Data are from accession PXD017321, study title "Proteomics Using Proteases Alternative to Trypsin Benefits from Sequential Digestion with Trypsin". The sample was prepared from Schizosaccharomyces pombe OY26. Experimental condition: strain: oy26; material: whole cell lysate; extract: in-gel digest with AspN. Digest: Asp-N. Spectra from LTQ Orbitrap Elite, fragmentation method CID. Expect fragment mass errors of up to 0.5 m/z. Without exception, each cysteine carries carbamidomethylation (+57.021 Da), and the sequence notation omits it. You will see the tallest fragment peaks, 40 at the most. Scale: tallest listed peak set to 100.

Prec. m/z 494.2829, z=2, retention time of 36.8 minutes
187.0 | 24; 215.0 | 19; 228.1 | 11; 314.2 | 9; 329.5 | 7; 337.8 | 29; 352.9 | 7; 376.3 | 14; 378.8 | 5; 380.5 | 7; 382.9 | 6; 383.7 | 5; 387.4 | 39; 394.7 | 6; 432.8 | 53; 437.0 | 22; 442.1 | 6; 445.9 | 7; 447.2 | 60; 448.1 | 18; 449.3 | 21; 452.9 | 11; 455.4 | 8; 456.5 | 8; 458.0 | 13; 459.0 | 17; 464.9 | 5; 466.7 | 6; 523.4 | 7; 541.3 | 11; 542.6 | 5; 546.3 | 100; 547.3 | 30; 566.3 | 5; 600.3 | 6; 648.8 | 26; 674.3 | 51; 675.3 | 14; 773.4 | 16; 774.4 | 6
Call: DVVKVANSR [0.99]
Modified residues: none; Molecular formula: C41H74N14O14; Calculated monoisotopic mass: 986.5509 Da; Intensity explained: 66%; Cleavages seen: 6 of 8; Protein: Large ribosomal subunit protein uL4A (rpl402, P35679); Residues: 179-187; Species: Schizosaccharomyces pombe; Precursor neutral mass: 986.551 Da
Peak identities:
mz,ion
376.3,y3
447.2,y4
546.3,y5
674.3,y6
337.8,y6(2+)
773.4,y7
387.4,y7(2+)
437.0,y8(2+)
215.0,b2
314.2,b3
442.1,b4
541.3,b5
523.4,b5-H2O
187.0,a2
448.1,y4 13C
547.3,y5 13C
675.3,y6 13C
774.4,y7 13C